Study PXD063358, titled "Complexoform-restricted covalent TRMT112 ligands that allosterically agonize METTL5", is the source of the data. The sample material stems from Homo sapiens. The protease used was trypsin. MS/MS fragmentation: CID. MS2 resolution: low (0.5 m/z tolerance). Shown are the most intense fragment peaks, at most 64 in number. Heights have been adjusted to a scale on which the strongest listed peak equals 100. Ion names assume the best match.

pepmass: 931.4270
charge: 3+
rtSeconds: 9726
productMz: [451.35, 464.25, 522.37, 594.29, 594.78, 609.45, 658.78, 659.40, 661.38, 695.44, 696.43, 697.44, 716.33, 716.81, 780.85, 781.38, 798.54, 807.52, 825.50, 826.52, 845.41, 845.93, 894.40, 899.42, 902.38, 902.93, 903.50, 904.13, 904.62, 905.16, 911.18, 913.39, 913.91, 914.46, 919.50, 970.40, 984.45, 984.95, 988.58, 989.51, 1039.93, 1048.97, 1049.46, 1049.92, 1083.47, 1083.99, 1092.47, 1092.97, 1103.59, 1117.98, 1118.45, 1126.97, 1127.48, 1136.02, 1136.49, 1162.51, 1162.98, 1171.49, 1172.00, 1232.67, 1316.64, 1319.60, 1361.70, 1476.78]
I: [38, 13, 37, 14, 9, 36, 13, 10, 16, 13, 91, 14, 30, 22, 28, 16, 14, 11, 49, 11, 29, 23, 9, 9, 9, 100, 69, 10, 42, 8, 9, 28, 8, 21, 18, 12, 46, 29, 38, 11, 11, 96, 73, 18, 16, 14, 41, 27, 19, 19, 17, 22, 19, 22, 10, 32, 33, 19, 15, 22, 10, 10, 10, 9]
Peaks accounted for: y1 451.35 | y2 522.37 | y3 609.45 | y4 696.43 | y5 825.50 | y6 988.58 | y7 1103.59 | y8 1232.67 | y9 1361.70 | y10 1476.78 | b4 661.38 | b5 798.54 | b6²⁺ 464.25 | b8²⁺ 594.29 | b9 1316.64 | b9²⁺ 658.78 | b10²⁺ 716.33 | b11²⁺ 780.85 | b12²⁺ 845.41 | b13²⁺ 902.93 | b14²⁺ 984.45 | b15²⁺ 1048.97 | b16²⁺ 1092.47 | b17²⁺ 1136.02 | b18²⁺ 1171.49 | y5-H2O 807.52 | b15-H2O²⁺ 1039.93 | b16-H2O²⁺ 1083.47 | b17-H2O²⁺ 1126.97 | b18-H2O²⁺ 1162.51 | y4 iso1 697.44 | y5 iso1 826.52 | y6 iso1 989.51
Best match: (+304.21)-GLGEHEMEEDEEDYESSAK(+304.21) (99%)
Mods: a TMTpro tag on the N-terminus and a TMTpro tag on K19
Bond coverage: 14 of 18
Protein: Leucyl-cystinyl aminopeptidase (LNPEP, Q9UIQ6)
Taxon: Homo sapiens